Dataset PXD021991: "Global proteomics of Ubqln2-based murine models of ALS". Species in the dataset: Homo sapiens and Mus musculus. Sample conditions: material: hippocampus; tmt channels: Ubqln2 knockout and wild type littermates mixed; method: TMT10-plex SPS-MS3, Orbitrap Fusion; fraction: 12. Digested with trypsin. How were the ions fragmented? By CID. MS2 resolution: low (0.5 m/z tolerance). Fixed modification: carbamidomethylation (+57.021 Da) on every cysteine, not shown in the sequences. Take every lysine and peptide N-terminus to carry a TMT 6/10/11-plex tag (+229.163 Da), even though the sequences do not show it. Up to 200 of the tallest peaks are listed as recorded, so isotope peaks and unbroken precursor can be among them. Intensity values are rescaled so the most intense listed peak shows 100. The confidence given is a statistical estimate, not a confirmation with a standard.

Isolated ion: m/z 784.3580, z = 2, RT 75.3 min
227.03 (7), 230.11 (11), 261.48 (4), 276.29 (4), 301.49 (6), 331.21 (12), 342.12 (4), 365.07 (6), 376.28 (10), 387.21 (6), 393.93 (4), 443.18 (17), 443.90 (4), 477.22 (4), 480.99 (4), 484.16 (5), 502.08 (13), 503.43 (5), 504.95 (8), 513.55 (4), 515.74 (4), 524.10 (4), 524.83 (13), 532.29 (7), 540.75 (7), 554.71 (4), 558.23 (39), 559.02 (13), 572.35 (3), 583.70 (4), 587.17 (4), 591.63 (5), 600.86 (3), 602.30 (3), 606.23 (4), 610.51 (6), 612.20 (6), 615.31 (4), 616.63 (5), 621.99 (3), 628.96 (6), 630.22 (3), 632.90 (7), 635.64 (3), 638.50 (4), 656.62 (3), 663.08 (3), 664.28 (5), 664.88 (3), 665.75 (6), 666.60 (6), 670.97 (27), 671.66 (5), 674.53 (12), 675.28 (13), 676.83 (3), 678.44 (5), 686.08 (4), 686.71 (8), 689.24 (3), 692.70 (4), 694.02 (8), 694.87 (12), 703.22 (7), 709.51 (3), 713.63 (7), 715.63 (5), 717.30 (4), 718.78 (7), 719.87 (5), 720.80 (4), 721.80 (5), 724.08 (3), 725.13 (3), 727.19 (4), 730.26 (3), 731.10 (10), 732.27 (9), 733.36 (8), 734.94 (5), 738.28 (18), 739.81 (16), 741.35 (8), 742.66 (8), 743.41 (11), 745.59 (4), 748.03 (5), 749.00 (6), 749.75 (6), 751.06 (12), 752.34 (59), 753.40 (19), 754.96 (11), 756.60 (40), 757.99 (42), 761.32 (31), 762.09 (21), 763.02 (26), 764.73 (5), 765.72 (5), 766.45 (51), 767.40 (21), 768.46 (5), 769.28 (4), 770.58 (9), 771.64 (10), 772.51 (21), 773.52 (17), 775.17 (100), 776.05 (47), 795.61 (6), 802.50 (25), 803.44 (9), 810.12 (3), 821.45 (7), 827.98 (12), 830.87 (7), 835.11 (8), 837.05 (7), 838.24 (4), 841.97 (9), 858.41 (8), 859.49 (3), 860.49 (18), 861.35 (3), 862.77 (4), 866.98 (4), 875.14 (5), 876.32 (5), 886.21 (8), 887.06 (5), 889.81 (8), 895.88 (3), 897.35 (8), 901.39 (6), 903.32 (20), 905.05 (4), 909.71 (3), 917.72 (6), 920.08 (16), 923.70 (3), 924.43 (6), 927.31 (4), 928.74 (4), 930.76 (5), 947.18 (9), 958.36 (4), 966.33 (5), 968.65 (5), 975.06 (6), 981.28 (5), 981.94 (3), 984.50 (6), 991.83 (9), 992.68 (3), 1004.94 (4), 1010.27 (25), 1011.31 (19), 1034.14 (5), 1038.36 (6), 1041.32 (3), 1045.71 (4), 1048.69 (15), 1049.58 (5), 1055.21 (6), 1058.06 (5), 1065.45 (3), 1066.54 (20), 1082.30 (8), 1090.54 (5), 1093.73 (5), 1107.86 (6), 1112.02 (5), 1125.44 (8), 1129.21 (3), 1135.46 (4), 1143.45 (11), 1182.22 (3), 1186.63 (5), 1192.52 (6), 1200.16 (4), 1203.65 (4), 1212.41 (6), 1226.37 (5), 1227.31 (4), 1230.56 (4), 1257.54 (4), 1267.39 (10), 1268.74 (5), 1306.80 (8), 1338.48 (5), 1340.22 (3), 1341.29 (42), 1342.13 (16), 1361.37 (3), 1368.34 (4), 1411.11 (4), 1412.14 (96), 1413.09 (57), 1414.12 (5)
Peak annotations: y2 at 227.03, y3 at 342.12, y4 at 502.08, y6 at 766.45, y8 at 1010.27, y9 at 1125.44, y11 at 1267.39, b3 at 443.18, b4 at 558.23, b6 at 802.50, b7 at 903.32, b8 at 1066.54, b10 at 1341.29, precursor-H2O 2+ at 775.17, y6 13C at 767.40, b6 13C at 803.44, y8 13C at 1011.31, b10 13C at 1342.13
Proposed sequence: AAADLMTYCDAH
ID confidence: 99%
Modifications: only the fixed ones | Chemical formula: C63[13C]4H103N16[15N]O22S2 | Matched intensity: 23% | Bond coverage: 8 of 11 | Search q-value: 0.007 | Source protein: Guanine nucleotide-binding protein G(I)/G(S)/G(O) subunit gamma-3 (GNG3, P63215) | Measured neutral mass: 1566.701 Da | Specificity: one end was not made by the enzyme | Residues the ladder does not order: L5-M6, A11-H12